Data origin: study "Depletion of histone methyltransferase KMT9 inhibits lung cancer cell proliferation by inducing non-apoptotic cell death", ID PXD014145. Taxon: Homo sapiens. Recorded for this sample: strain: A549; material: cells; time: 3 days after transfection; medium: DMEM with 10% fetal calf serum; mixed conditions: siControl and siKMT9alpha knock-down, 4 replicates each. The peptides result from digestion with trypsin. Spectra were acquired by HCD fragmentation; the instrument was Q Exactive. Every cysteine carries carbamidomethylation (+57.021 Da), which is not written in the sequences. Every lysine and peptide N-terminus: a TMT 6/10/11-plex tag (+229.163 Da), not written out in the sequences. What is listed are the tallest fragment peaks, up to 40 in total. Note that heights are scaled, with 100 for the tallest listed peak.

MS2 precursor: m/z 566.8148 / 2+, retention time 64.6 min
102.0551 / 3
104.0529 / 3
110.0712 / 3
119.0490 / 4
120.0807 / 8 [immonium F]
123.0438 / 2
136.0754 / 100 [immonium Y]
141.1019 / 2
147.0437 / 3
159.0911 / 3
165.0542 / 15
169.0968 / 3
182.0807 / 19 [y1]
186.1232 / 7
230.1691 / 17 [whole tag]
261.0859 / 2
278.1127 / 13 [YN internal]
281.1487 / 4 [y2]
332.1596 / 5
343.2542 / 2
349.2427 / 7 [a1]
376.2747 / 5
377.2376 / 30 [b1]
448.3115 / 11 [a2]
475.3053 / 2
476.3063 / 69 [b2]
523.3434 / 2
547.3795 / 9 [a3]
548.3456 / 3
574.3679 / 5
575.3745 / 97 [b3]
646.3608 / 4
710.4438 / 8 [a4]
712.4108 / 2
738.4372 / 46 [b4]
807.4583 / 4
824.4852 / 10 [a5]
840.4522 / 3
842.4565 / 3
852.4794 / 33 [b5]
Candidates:
* FVVYNVY 0.99
PTMs: only the fixed ones | Chemical formula: C54[13C]4H82N9[15N]O13 | Precursor mass error: -1.5 ppm | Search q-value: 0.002 | Source protein: Sorting nexin-27 (SNX27, Q96L92) | Protein's organism: Homo sapiens | Observed mass: 1131.615 Da | Peptide ends: one end was not made by the enzyme